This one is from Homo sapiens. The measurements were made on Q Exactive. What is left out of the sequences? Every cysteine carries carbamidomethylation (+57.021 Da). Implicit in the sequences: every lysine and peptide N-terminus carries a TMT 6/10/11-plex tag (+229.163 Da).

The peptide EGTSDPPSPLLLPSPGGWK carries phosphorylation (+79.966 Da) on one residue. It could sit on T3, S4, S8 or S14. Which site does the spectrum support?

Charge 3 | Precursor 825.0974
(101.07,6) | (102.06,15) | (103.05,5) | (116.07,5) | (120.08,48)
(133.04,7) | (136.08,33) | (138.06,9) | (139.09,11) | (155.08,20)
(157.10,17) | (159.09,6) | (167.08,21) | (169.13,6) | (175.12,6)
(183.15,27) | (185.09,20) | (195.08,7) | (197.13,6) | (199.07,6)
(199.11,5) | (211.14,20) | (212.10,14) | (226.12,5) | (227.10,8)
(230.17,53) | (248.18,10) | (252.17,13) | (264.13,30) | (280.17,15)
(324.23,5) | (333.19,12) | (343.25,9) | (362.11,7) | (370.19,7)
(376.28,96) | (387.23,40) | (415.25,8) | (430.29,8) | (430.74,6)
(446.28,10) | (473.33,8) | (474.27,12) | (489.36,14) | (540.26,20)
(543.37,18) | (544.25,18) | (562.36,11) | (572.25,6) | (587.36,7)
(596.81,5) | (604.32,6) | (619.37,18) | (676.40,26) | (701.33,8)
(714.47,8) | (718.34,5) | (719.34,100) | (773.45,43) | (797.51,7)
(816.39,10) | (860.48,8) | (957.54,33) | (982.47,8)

Answer: S8 (EGTSDPPS[+79.9663]PLLLPSPGGWK). Checked against b4 at 604.32, b5 at 719.34 and b6 at 816.39: S8 fits, no fit for S4. The site that agrees with b4 at 604.32, b5 at 719.34 and b6 at 816.39 is S8 and not T3. Looking at y6++ at 430.74, y6 at 860.48 and y7 at 957.54, the match is with S8, not with S14.

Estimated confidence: 99%
Explained peaks: 102.06 -> imm(E), 159.09 -> imm(W), 212.10 -> PGG internal, 230.17 -> tag ion, 324.23 -> PLL internal, 362.11 -> PPS[+79.9663] internal, 376.28 -> y1, 387.23 -> y5++, 430.74 -> y6++, 562.36 -> y2, 572.25 -> PPS[+79.9663]PL internal, 604.32 -> b4, 619.37 -> y3, 676.40 -> y4, 701.33 -> b5-H2O, 719.34 -> b5, 773.45 -> y5, 816.39 -> b6, 860.48 -> y6, 957.54 -> y7, 982.47 -> b8-H3PO4